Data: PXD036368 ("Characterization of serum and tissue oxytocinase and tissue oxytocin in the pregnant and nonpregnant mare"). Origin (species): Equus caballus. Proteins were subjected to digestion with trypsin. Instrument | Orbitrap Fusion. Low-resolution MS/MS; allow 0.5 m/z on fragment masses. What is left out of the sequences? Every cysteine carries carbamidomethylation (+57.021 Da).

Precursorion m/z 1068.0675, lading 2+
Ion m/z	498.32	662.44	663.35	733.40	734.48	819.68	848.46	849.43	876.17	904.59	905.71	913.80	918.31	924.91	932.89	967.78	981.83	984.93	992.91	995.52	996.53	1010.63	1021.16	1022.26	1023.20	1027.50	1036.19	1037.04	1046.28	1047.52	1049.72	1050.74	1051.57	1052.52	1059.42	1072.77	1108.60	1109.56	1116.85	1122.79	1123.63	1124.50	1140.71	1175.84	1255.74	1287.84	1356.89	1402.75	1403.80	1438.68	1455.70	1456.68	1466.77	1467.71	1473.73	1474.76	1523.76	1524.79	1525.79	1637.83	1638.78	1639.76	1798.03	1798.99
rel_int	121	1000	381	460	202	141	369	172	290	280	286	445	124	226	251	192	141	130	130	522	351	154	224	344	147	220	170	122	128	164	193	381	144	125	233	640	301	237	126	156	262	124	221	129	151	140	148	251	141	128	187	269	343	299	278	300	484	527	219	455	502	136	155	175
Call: ATVLINGPNFIFDAPQVYR
Reliability: confident
Lower-ranked matches: n/a
Molecular formula: C100H151N25O27; Calculated monoisotopic mass: 2134.1211 Da; Error: -0.3 ppm; Explained intensity: 63%; Protein match: Bile acid-CoA:amino acid N-acyltransferase (BAAT, F7CVD9); Position in protein: 301-319; Precursor neutral mass: 2134.120 Da; Order not shown by the fragments: A1-L4, P8-N9, P15-V17, Y18-R19
What each peak is:
ion	m/z
y(5)	662.44
y(6)	733.40
y(7)	848.46
y(8)	995.52
y(9)	1108.60
y(10)	1255.74
y(12)	1466.77
y(13)	1523.76
y(14)	1637.83
y(14) 2+	819.68
y(15) 2+	876.17
b(5)	498.32
b(10)	1027.50
b(11)	1140.71
b(12)	1287.84
b(13)	1402.75
b(14)	1473.73
b(17)	1798.03
b(10)-NH3	1010.63
b(11)-NH3	1123.63
b(14)-H2O	1455.70
b(14)-NH3	1456.68
parent-H2O 2+	1059.42
y(5) M+1	663.35
y(6) M+1	734.48
y(7) M+1	849.43
y(8) M+1	996.53
y(9) M+1	1109.56
b(11)-NH3 M+1	1124.50
b(13) M+1	1403.80
y(12) M+1	1467.71
b(14) M+1	1474.76
y(13) M+1	1524.79
y(14) M+1	1638.78
b(17) M+1	1798.99